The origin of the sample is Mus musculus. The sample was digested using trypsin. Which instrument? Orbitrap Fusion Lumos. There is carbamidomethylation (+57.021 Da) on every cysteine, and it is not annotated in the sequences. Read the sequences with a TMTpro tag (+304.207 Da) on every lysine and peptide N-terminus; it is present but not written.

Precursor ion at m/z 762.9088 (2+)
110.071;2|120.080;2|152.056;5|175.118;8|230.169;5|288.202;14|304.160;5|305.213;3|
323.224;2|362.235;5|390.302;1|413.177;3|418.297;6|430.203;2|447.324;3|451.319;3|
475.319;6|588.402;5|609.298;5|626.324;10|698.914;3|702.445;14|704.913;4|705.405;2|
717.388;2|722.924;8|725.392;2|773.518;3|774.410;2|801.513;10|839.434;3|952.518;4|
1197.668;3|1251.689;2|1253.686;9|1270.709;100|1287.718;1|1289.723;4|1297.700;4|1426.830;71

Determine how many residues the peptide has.
Residue count: 11.

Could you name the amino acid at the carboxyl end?
Arginine (R)

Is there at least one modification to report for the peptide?
Yes. Modification entry: phosphorylation on S9.

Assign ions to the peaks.
175.118 = y1, 304.160 = y2, 362.235 = b1, 475.319 = b2, 588.402 = b3, 702.445 = b4, 801.513 = b5, 430.203 = y4-H3PO4, 626.324 = y6-H3PO4, 725.392 = y7-H3PO4, 839.434 = y8-H3PO4, 952.518 = y9-H3PO4, 447.324 = a2, 773.518 = a5, 305.213 = cleaved tag

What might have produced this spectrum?
GIINVPVGS(+79.97)ER
Reliability: 99%
Close rivals: -

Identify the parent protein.
Golgi membrane protein 1 (Golm1, Q91XA2), residues 367 to 377.

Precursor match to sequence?
A theoretical m/z of 762.9090 puts the error at -0.2 ppm.

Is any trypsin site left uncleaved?
Missed sites: 0.

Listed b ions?
b1, b2, b3, b4 and b5.